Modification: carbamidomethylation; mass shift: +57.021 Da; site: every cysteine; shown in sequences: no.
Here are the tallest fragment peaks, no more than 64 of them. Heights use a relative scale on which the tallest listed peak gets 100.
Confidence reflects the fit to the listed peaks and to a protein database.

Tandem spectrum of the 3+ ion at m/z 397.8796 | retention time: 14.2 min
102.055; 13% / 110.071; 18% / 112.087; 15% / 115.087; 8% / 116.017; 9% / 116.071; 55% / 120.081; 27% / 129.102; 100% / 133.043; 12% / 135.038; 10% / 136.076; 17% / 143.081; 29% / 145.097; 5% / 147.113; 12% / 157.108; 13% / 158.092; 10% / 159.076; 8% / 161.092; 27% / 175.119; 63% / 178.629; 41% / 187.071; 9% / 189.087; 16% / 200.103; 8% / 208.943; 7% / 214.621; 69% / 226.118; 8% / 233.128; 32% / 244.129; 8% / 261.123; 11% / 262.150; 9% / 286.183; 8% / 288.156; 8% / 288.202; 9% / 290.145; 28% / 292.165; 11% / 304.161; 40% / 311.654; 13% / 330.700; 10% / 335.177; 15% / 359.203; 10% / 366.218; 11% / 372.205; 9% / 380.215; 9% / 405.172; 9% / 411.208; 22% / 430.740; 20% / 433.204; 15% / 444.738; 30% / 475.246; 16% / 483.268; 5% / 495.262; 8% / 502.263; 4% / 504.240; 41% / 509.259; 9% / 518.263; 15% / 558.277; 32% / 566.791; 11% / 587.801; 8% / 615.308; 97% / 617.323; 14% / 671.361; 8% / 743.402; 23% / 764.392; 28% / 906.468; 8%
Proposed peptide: RRDFLAEER (confident)
PTMs: none
Calculated monoisotopic mass: 1190.6156 Da
Precursor mass error: +1.1 ppm
Backbone bonds with an ion: 8 of 8
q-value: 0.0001
Protein: Phosphatidate phosphatase LPIN3 (LPIN3, Q9BQK8)
Residues: 533-541
Protein's organism: Homo sapiens
Observed mass: 1190.617 Da
Residues whose order the peaks leave open: none
Interpreted peaks: 214.621 is b_3++ | 175.119 is y_1 | 504.240 is y_4 | 304.161 is y_2 | 558.277 is b_4-NH3 | 444.738 is b_7++ | 764.392 is y_6 | 120.081 is imm(F) | 411.208 is b_3-NH3 | 112.087 is imm(R-NH3) | 518.263 is y_8++ | 433.204 is y_3 | 617.323 is y_5 | 157.108 is b_2++ | 102.055 is imm(E) | 158.092 is y_1-NH3 | 380.215 is b_6++ | 509.259 is b_8++ | 671.361 is b_5-NH3 | 288.156 is b_4++

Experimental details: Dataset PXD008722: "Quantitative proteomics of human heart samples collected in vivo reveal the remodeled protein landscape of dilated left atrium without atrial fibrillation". Sample organism: Homo sapiens. Experimental condition: material: right atrium biopsy; clinical group: mitral valve regurgitation; fraction: 5. The peptides come from proteins digested with trypsin. How were the spectra acquired? On Q Exactive, using HCD.